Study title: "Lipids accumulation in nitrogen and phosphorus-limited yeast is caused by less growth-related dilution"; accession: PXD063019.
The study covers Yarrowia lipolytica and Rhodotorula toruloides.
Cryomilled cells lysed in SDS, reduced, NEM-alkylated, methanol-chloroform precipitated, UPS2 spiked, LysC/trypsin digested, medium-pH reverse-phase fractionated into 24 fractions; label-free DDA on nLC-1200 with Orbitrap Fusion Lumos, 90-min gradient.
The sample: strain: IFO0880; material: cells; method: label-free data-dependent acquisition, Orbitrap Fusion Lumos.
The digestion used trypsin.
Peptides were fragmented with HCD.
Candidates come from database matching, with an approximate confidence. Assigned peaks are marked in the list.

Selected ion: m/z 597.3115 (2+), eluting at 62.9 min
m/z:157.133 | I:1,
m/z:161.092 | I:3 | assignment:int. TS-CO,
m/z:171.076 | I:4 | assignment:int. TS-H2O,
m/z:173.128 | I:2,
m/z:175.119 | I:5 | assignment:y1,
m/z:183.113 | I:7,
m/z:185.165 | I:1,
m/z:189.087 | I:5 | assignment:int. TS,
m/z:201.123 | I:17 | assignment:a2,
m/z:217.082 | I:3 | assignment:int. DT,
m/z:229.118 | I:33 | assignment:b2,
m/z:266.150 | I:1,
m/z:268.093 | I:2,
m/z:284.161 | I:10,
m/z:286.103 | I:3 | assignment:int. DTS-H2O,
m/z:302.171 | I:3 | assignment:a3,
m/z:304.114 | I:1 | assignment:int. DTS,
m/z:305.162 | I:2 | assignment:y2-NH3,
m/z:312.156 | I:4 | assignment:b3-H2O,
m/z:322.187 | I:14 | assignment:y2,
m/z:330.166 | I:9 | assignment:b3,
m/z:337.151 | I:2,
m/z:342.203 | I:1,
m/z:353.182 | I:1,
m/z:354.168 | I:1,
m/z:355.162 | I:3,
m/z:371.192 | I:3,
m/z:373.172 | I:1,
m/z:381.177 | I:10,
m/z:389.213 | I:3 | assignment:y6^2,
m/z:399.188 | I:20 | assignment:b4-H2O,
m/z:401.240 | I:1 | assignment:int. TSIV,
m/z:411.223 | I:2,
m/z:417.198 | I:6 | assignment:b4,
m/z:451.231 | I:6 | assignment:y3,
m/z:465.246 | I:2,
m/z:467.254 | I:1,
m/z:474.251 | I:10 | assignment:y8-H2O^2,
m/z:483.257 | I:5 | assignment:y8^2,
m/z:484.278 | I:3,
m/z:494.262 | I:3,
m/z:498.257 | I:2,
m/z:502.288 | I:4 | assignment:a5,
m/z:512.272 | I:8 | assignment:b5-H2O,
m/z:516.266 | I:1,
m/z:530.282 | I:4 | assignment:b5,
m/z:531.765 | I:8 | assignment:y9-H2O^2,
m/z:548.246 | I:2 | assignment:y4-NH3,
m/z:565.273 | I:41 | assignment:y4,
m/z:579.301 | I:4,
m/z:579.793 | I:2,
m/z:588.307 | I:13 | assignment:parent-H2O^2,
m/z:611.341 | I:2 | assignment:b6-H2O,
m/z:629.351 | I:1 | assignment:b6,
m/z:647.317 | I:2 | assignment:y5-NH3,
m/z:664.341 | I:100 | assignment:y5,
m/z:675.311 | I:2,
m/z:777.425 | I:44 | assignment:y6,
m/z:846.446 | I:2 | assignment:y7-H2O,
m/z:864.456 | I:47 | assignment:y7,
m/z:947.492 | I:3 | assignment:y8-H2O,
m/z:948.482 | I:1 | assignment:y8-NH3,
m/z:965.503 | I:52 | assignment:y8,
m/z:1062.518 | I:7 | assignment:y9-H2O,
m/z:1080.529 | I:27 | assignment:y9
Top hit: LDTSIVNEFR 99%
Chemical formula: C52H84N14O18
Theoretical neutral mass: 1192.6088 Da
Precursor error: -0.3 ppm
Matched intensity: 88%
Bonds covered: 9 of 9
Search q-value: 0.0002
Neutral mass: 1192.608 Da